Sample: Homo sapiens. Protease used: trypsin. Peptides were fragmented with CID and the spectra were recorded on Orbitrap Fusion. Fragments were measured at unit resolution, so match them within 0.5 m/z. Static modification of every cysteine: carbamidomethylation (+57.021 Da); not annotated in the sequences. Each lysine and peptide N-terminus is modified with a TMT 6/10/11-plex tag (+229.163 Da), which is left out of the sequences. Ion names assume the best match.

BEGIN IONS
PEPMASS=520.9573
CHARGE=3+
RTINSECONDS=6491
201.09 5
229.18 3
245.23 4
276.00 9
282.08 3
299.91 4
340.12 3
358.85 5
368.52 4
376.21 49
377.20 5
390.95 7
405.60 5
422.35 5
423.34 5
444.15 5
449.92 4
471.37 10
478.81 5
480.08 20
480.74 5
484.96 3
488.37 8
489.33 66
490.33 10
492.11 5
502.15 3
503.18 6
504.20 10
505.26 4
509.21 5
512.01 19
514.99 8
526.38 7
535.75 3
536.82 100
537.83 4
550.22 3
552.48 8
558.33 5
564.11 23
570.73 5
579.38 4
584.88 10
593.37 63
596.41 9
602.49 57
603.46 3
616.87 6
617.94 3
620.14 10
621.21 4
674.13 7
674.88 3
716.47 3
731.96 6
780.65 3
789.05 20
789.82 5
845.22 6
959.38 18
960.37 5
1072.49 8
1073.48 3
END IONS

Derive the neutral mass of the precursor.
The neutral mass is 1559.850 Da, from (m/z − 1.00728) × 3.

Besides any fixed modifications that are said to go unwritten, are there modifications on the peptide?
Modifications to report: none.

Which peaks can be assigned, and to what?
376.21 (y1); 377.20 (y1 13C); 471.37 (y2-H2O or y6-H2O²⁺); 480.08 (y6²⁺); 488.37 (b2); 489.33 (y2); 490.33 (y2 13C); 514.99 (precursor-H2O³⁺); 536.82 (b7²⁺); 593.37 (b8²⁺); 959.38 (y6); 960.37 (y6 13C); 1072.49 (b7)

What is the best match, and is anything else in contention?
EENINQDLK
P(correct): 0.99
Alternative assignments: none

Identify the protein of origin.
Coiled-coil domain-containing protein 181 (CCDC181, Q5TID7), residues 45 to 53.

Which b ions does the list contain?
b2, b7 and b8.

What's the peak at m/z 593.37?
You are looking at b8²⁺ at m/z 593.37, which corresponds to the first 8 residues (EENINQDL), charge 2+.